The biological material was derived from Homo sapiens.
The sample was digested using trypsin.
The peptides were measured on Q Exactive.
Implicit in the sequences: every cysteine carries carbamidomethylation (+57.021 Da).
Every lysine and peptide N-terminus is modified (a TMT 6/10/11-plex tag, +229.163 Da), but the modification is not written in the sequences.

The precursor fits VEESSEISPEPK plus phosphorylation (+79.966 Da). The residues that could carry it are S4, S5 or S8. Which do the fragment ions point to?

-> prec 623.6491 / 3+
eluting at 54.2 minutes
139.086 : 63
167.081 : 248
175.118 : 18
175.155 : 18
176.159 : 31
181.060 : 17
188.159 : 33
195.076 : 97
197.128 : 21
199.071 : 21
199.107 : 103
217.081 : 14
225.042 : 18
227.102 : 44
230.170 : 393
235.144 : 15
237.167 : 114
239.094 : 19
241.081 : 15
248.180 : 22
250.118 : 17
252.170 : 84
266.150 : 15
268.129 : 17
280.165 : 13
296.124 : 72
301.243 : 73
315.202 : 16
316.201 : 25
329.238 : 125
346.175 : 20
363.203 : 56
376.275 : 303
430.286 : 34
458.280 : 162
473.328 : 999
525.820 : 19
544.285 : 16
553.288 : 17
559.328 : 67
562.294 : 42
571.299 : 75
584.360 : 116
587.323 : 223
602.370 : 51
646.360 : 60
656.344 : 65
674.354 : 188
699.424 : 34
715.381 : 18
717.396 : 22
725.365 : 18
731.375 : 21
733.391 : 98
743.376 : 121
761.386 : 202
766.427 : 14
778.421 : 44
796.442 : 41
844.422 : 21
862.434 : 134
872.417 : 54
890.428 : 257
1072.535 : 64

The site is S8, that is, VEESSEIS(+79.97)PEPK. Take b5 at 761.386 and b6 at 890.428: this evidence fits S8 and not S5. S8, not S4, is consistent with b4 at 674.354, b5 at 761.386 and b6 at 890.428.

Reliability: high, 99%
Matched peaks:
| m/z | ion |
|---|---|
| 199.071 | int(ES-H2O) |
| 199.107 | int(PE-CO) |
| 217.081 | int(ES) |
| 227.102 | int(PE) |
| 230.170 | tag ion |
| 237.167 | y2++ |
| 301.243 | a1 |
| 329.238 | b1 |
| 376.275 | y1 |
| 430.286 | a2 |
| 458.280 | b2 |
| 473.328 | y2 |
| 559.328 | a3 |
| 584.360 | y3-H2O |
| 587.323 | b3 |
| 602.370 | y3 |
| 646.360 | a4 |
| 656.344 | b4-H2O |
| 674.354 | b4 |
| 699.424 | y4 |
| 733.391 | a5 |
| 743.376 | b5-H2O |
| 761.386 | b5 |
| 862.434 | a6 |
| 872.417 | b6-H2O |
| 890.428 | b6 |
| 1072.535 | b8-H3PO4 |